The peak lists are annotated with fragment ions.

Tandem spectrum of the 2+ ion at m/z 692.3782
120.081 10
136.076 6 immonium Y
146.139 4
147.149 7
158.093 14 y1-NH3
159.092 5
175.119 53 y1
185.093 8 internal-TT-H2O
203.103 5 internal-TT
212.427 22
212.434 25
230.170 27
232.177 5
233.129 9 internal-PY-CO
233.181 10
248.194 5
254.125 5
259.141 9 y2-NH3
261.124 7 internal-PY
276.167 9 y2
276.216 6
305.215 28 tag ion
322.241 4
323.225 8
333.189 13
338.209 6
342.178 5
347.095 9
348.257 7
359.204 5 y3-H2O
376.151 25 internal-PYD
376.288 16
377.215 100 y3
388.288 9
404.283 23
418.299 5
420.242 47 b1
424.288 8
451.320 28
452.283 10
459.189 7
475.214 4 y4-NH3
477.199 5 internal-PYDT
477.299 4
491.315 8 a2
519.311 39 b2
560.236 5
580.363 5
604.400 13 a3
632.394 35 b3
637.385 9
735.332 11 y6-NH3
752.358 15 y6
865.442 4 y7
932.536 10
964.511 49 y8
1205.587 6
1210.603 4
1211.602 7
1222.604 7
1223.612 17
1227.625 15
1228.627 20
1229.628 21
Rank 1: [+304.2071]-DVLPYDTTR
Probability correct: 99%
Modifications: a TMTpro tag on the N-terminus
Theoretical neutral mass: 1382.7366 Da
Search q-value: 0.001
From protein: protein-tyrosine-phosphatase (Ptpn3, A0ABK0L0K4)
Position in protein: 801-809
Protein's organism: Rattus norvegicus
Order taken from the database: P4-D6

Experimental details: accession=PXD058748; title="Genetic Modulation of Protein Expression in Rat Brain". Taxon: Rattus norvegicus. Sample details: material: whole brain. enzyme=trypsin. The instrument in this experiment was Orbitrap Fusion; ions were fragmented by HCD.